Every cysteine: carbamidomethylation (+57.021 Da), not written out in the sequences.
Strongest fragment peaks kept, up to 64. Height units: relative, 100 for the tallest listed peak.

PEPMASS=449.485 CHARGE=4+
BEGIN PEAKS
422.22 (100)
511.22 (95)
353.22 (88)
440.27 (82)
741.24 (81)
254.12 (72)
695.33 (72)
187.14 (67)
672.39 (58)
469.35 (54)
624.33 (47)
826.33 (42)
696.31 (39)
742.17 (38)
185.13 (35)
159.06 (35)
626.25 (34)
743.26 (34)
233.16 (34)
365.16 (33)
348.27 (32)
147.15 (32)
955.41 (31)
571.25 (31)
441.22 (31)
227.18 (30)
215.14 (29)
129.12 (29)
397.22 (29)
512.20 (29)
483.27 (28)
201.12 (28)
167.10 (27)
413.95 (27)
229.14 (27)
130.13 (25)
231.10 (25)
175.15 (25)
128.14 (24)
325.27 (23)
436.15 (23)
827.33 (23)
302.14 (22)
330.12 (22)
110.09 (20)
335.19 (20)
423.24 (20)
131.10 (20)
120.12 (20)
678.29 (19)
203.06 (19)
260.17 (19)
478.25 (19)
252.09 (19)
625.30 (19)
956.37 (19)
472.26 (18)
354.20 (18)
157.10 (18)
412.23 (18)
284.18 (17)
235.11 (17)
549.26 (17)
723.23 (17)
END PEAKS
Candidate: RPVSADDVEMALNHIK - 99%
Modified residues: none; Formula: C76H127N23O25S; Calculated mass: 1793.9094 Da; Intensity explained: 56%; Cleavages seen: 12 of 15; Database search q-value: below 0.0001; Residues the ladder does not order: R1-P2, A5-D6, L12-N13
Fragment matches: 422.22 is b4-H2O | 511.22 is y4 or b5 | 353.22 is b3 | 440.27 is b4 | 741.24 is b7 | 254.12 is b2 | 695.33 is y6 | 624.33 is y5 | 826.33 is y7 | 696.31 is y6 13C | 742.17 is b7 13C | 626.25 is b6 | 348.27 is y6++ | 147.15 is y1 | 955.41 is y8 | 441.22 is b4 13C | 129.12 is a1 or y1-H2O | 397.22 is y3 | 483.27 is a5 | 827.33 is y7 13C | 110.09 is immonium H | 335.19 is b3-H2O | 423.24 is b4-H2O 13C | 678.29 is y12++ or y6-NH3 | 260.17 is y2 | 478.25 is y8++ | 625.30 is y5 13C | 956.37 is y8 13C | 354.20 is b3 13C | 723.23 is b7-H2O

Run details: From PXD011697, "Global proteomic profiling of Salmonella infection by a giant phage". The sample was taken from Salmonella phage SPN3US. Conditions of this sample: material: cells; medium: M9CA medium with glucose. For digestion, trypsin was used. Note that the instrument was Orbitrap Fusion Lumos. MS2 resolution: low (0.5 m/z tolerance).